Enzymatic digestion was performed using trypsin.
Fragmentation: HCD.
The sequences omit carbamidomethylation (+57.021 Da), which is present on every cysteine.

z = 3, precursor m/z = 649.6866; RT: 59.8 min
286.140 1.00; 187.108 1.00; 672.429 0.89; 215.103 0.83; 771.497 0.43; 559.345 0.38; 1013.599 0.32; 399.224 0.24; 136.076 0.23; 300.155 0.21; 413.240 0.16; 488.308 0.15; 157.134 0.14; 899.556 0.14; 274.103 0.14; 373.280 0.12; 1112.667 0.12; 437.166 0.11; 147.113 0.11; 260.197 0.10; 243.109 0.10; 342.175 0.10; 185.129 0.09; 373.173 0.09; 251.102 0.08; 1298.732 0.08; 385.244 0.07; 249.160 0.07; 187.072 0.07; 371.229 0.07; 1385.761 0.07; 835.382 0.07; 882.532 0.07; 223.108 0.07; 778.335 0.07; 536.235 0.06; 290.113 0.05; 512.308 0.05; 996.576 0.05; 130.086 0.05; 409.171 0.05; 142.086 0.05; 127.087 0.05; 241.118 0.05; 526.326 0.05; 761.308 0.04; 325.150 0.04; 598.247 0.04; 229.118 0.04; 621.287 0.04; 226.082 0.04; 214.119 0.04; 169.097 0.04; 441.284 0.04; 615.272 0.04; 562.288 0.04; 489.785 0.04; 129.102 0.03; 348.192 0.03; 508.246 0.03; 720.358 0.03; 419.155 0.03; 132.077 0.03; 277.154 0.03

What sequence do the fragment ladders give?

The precursor ion at m/z 649.6866 carries charge 3+, so its neutral mass is 1946.038 Da.

In the y series, reading runs from the C-terminus and begins at water plus a proton (19.018):
y1 147.113: +128.095 = K
y2 260.197: +113.084 = L/I
y3 373.280: +113.083 = L/I
y4 488.308: +115.028 = D
y5 559.345: +71.037 = A
y6 672.429: +113.084 = L/I
y7 771.497: +99.068 = V
y8 899.556: +128.059 = Q
y9 1013.599: +114.043 = N
y10 1112.667: +99.068 = V
y? 1298.732: +186.065 = a gap (could be W, or A + D, or E + G, in either order)
y? 1385.761: +87.029 = S
Step from the final y ion to the whole peptide (MH+): 561.28 = an unread stretch

Reading from the N-terminal end, the b series starts at a proton (1.007):
b2 215.103: +214.096 = a gap (could be D + V, in either order)
b3 286.140: +71.037 = A
b4 399.224: +113.084 = L/I
b5 562.288: +163.064 = Y
b? 835.382: +273.094 = a gap (could be S + W, in either order)

That gives [gap 214.096]ALYS[gap 186.065]VNQVLADLLK; these steps do not settle the rest. L stands for leucine or isoleucine, which have the same mass.

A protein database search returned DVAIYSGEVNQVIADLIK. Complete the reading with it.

214.096 = DV (calculated 214.095)
186.065 = GE (calculated 186.064)
Peptide mass: 1946.036 Da (calculated).

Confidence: almost certain, 99%
Assigned peaks: y(1) = 147.113, y(2) = 260.197, y(3) = 373.280, y(4) = 488.308, y(5) = 559.345, y(6) = 672.429, y(7) = 771.497, y(8) = 899.556, y(9) = 1013.599, y(10) = 1112.667, y(12) = 1298.732, y(13) = 1385.761, b(2) = 215.103, b(3) = 286.140, b(4) = 399.224, b(5) = 562.288, b(8) = 835.382, y(1)-H2O = 129.102, y(1)-NH3 = 130.086, y(8)-NH3 = 882.532, y(9)-NH3 = 996.576, a(2) = 187.108, a(4) = 371.229, internal AI-CO = 157.134, internal AI = 185.129, internal GE = 187.072, internal VN = 214.119, internal YS-CO = 223.108, internal EV = 229.118, internal NQ = 243.109, internal IY-CO = 249.160, internal YS = 251.102, internal SGE = 274.103, internal IY = 277.154, internal IAD = 300.155, internal VNQ = 342.175, internal AIY = 348.192, internal SGEV = 373.173, internal IADL = 413.240, internal YSGE = 437.166, immonium Y = 136.076